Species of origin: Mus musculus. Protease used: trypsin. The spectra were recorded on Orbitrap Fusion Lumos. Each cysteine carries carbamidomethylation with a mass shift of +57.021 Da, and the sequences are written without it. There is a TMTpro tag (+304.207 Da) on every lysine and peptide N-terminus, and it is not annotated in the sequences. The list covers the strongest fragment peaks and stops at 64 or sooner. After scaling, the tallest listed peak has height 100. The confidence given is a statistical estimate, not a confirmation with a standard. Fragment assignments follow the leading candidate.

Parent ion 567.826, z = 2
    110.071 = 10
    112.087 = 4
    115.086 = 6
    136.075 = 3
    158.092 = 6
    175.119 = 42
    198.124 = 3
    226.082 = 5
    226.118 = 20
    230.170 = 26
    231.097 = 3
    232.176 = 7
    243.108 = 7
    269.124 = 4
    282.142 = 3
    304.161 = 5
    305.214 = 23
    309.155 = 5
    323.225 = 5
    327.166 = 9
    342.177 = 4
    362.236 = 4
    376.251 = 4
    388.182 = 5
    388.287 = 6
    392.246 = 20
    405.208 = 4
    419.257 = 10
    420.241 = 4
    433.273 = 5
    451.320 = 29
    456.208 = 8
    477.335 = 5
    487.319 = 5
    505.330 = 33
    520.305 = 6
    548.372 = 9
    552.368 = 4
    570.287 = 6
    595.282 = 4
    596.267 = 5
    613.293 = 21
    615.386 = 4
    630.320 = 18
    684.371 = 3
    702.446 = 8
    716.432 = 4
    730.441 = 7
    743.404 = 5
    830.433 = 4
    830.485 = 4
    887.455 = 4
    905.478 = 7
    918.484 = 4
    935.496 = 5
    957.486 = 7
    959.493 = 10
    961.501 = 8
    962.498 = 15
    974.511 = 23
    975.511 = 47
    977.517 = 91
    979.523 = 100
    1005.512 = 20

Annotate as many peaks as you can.
y1: 175.12
y2: 304.16
y3: 405.21
y5: 630.32
y6: 743.40
b1: 392.25
b2: 505.33
b4: 730.44
y1-NH3: 158.09
y3-NH3: 388.18
y5-NH3: 613.29
b2-H2O: 487.32
a2: 477.34
a4: 702.45
internal PQT-H2O: 309.16
internal PQT: 327.17
internal PQTE: 456.21
Imm-R-NH3: 112.09
whole tag: 305.21

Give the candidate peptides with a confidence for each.
SLPQTER
Estimated probability: 0.95
Also possible: none

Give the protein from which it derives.
AN1-type zinc finger protein 1 (Zfand1, Q8BFR6), residues 157 to 163.

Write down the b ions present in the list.
b1, b2 and b4.

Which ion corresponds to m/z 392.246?
mz=392.246; ion=b1; description=the first residue (S), charge 1+